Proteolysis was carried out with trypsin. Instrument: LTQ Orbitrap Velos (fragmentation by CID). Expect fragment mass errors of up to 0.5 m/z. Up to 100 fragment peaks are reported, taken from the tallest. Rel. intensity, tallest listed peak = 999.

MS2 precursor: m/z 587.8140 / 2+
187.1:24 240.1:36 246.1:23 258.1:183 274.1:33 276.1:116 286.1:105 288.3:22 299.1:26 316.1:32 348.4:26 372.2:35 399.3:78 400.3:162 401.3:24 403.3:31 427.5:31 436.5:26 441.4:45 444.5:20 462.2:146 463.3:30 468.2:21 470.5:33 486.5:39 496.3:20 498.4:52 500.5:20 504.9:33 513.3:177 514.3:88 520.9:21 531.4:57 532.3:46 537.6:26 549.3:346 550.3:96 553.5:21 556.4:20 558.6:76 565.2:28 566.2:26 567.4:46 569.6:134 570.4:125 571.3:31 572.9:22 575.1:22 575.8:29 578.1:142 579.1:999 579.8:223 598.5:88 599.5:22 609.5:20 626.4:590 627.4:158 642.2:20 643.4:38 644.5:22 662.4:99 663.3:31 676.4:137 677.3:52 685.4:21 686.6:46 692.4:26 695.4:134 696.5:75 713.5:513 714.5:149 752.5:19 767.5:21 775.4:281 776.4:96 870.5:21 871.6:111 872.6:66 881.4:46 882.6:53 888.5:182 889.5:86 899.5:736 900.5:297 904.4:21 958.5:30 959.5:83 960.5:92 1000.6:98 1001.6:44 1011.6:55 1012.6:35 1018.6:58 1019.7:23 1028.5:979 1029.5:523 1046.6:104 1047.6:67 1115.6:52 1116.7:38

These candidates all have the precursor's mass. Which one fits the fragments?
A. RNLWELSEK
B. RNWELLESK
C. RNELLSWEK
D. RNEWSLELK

C: RNELLSWEK. b and y ions matched to peaks: 8 for A, 4 for B, 14 for C and 6 for D.

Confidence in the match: 0.98
Ions assigned: y2-H2O (258.1), y2 (276.1), a3 (372.2), b3 (400.3), b3 isotope (401.3), y3 (462.2), y3 isotope (463.3), b4-NH3 (496.3), b4 (513.3), y4-H2O (531.4), y4 (549.3), y4 isotope (550.3), p-H2O^2 (579.1), b5-NH3 (609.5), b5 (626.4), b5 isotope (627.4), y5 (662.4), y5 isotope (663.3), a6 (685.4), b6-H2O (695.4), b6 (713.5), b6 isotope (714.5), y6 (775.4), y6 isotope (776.4), b7 (899.5), b7 isotope (900.5), y7 (904.4), y8-H2O or a8 (1000.6), b8-NH3 (1011.6), b8-NH3 isotope (1012.6), y8 (1018.6), y8 isotope (1019.7), b8 (1028.5), b8 isotope (1029.5)